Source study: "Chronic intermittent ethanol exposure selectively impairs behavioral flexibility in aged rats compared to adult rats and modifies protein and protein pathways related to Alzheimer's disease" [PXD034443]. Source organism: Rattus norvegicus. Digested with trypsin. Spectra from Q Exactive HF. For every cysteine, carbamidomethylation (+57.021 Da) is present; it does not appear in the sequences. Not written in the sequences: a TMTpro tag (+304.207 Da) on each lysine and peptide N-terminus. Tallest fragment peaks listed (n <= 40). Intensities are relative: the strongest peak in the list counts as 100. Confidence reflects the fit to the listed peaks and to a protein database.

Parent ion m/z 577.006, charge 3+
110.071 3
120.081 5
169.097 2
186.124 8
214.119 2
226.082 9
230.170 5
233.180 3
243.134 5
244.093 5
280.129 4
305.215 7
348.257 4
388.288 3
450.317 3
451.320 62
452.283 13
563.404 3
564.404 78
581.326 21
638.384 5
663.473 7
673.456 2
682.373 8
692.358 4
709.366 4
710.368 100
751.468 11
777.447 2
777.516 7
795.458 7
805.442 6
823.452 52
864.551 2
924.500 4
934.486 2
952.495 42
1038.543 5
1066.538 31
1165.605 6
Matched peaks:
imm(F): 120.081
int. NV-CO: 186.124
int. NV: 214.119
int. EN-H2O: 226.082
int. EL: 243.134
int. EN: 244.093
cleaved tag: 305.215
y_1: 451.320
b_1: 452.283
y_2: 564.404
b_2: 581.326
y_3: 663.473
a_3: 682.373
b_3-H2O: 692.358
b_3: 710.368
y_4: 777.516
a_4: 795.458
b_4-H2O: 805.442
b_4: 823.452
a_5: 924.500
b_5-H2O: 934.486
b_5: 952.495
a_6: 1038.543
b_6: 1066.538
b_7: 1165.605
Best match: FEELENVLK
Reliability: 99%
Modifications: only the fixed ones
Molecular formula: C67[13C]14H131N13[15N]4O23
Share of listed intensity explained: 90%
Bond coverage: 8 of 8
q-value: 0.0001
Species: Rattus norvegicus
Neutral mass: 1727.996 Da